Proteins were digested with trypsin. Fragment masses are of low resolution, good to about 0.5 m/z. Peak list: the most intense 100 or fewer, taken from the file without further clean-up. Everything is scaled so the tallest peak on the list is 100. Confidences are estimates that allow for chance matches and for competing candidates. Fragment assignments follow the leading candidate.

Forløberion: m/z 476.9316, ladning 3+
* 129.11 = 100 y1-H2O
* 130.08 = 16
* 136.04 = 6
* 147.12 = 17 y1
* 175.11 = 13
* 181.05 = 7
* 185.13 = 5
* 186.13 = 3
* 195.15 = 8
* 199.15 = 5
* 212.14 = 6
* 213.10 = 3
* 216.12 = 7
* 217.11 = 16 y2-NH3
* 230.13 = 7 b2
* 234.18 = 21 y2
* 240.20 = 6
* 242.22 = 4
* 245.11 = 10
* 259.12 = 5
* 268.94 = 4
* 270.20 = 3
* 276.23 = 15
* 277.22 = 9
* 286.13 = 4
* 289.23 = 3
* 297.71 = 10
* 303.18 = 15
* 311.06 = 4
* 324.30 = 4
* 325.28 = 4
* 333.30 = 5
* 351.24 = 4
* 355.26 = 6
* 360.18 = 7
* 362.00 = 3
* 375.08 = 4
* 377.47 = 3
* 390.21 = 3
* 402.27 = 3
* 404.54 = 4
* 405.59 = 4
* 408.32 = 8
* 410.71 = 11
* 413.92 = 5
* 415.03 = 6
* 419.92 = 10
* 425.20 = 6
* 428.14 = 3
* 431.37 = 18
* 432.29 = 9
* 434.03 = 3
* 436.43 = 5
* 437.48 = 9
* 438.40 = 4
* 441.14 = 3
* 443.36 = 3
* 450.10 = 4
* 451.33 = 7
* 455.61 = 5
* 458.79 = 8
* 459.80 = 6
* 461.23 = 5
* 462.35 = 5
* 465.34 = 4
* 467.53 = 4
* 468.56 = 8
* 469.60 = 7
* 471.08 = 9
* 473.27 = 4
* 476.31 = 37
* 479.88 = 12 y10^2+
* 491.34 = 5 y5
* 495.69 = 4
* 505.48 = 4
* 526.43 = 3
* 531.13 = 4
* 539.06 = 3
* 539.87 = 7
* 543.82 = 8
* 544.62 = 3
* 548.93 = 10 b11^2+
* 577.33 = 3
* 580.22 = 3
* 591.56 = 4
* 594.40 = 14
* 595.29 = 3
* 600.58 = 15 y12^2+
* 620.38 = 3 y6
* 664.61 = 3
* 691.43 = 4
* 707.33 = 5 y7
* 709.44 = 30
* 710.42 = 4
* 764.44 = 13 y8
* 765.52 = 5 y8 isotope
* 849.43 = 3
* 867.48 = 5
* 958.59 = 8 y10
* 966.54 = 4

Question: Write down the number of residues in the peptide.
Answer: Its length is 14 residues.

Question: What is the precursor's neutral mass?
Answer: Using (m/z − 1.00728) × 3, the mass is 1427.773 Da.

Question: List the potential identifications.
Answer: TKLKGHGSEASVSK, 0.99

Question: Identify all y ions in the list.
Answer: y1, y2, y5, y6, y7, y8, y10 and y12.

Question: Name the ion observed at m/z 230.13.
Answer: At m/z 230.13: b2, corresponding to the first 2 residues (TK), charge 1+.